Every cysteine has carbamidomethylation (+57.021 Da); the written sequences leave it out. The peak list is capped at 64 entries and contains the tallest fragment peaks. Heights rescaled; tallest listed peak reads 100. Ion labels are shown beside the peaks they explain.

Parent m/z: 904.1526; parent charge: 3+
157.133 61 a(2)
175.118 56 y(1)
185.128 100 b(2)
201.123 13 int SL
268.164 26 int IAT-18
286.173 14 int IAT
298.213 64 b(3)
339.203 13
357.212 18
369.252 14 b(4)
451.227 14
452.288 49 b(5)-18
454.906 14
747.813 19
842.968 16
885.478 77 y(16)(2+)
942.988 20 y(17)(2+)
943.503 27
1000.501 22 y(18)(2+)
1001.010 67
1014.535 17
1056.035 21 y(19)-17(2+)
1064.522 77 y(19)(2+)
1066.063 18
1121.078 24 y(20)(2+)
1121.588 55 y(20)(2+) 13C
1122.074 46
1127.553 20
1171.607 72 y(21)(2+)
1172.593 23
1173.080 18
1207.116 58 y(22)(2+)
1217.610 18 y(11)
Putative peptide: AIIATIQDDSPVLRPEMATSLALER
Certainty: 90%
Formula: C117H200N32O39S; Mass error: -0.4 ppm; Matched intensity: 72%; Neutral mass: 2709.436 Da; Residues the ladder does not order: A1-I2, S10-R14, P15-E24

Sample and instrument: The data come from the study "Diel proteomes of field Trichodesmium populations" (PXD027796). Experimental condition: organism: Trichodesmium; material: colonies of mixed morphology; setting: open ocean surface, subtropical Atlantic; extract: SDS protein extract, tryptic digest. The digest was prepared with trypsin. What were the spectra measured on? Q Exactive HF.